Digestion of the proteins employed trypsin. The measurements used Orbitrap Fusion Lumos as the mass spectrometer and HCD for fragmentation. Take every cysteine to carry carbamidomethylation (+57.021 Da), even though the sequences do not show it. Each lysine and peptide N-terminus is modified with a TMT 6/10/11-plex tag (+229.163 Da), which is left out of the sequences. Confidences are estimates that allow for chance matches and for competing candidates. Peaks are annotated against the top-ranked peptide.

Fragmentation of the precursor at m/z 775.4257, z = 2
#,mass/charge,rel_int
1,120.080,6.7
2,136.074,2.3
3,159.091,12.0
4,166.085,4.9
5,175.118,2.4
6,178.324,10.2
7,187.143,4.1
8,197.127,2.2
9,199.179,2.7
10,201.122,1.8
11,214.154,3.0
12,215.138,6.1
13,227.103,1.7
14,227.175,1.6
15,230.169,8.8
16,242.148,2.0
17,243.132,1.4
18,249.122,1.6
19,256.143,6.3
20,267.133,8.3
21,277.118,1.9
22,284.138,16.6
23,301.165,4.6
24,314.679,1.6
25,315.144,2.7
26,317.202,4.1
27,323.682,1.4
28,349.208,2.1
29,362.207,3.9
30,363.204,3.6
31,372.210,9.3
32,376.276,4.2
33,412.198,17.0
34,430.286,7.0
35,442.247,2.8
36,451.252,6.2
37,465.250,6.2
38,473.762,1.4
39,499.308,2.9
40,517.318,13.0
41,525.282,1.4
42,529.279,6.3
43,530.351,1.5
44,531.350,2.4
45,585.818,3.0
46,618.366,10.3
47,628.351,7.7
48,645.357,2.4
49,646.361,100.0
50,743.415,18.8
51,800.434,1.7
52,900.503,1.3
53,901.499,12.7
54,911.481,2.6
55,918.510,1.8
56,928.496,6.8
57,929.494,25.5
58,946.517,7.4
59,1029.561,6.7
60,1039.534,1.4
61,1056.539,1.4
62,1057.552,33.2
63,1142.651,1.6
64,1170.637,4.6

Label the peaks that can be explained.
y1: 166.085
y2: 267.133
b1: 317.202
b2: 430.286
b3: 517.318
b4: 646.361
b5: 743.415
b6: 929.494
b7: 1057.552
b8: 1170.637
y2-18: 249.122
y3-18: 362.207
b3-18: 499.308
b4-18: 628.351
b6-18: 911.481
b7-18: 1039.534
a4: 618.366
a6: 901.499
a7: 1029.561
internal-LT-28: 187.143
internal-LT-18: 197.127
internal-IL-28: 199.179
internal-LS: 201.122
internal-QI-28: 214.154
internal-LT: 215.138
internal-EP: 227.103
internal-IL: 227.175
internal-QI: 242.148
internal-PW-28: 256.143
internal-PW: 284.138
internal-WQ: 315.144
internal-PWQ: 412.198
internal-PWQI: 525.282
Imm-F: 120.080
Imm-W: 159.091
intact tag: 230.169

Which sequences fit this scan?
* SLSEPWQILTF: almost certain, 99%